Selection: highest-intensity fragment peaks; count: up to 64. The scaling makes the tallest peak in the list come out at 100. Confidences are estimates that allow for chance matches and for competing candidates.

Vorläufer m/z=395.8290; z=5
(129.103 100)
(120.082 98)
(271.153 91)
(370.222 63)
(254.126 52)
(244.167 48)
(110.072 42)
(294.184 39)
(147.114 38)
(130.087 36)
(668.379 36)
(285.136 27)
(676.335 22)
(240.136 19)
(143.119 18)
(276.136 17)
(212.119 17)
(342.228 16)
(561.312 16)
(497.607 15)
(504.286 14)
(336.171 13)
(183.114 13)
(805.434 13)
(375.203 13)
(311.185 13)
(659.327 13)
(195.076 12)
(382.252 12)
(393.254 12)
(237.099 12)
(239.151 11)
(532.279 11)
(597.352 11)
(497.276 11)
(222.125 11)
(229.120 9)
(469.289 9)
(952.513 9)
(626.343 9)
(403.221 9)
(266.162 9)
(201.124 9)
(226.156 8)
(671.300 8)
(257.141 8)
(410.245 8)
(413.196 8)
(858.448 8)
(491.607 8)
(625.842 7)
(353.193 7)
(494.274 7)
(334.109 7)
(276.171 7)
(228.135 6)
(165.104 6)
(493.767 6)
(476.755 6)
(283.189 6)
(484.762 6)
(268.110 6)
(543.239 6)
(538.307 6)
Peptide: NRVVQKGLQFHFQVFK (confidence 99%)
Modifications: none
Error: +6.8 ppm
Matched intensity: 68%
Backbone bonds with an ion: 11 of 15
Precursor neutral mass: 1974.109 Da
Residues the ladder does not order: N1-R2, G7-Q9, F12-Q13
Fragment ions: 147.11 is y1 | 294.18 is y2 | 393.25 is y3 | 668.38 is y5 | 805.43 is y6 | 403.22 is y6++ | 952.51 is y7 | 476.76 is y7++ | 625.84 is y10++ | 271.15 is b2 | 370.22 is b3 | 469.29 is b4 | 597.35 is b5 | 561.31 is b14+++ | 129.10 is y1-H2O | 130.09 is y1-NH3 | 276.17 is y2-H2O | 504.29 is y4-NH3 | 532.28 is y8-NH3++ | 254.13 is b2-NH3 | 353.19 is b3-NH3 | 342.23 is a3 | 228.14 is internal VQ | 257.14 is internal FH-CO | 276.14 is internal QF | 285.14 is internal FH | 375.20 is internal FQV | 413.20 is internal QFH | 110.07 is immonium H | 120.08 is immonium F | 626.34 is y10++ iso1

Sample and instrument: Sampled organism(s): Homo sapiens. Proteins were cut into peptides with trypsin. Fragmentation was carried out by HCD.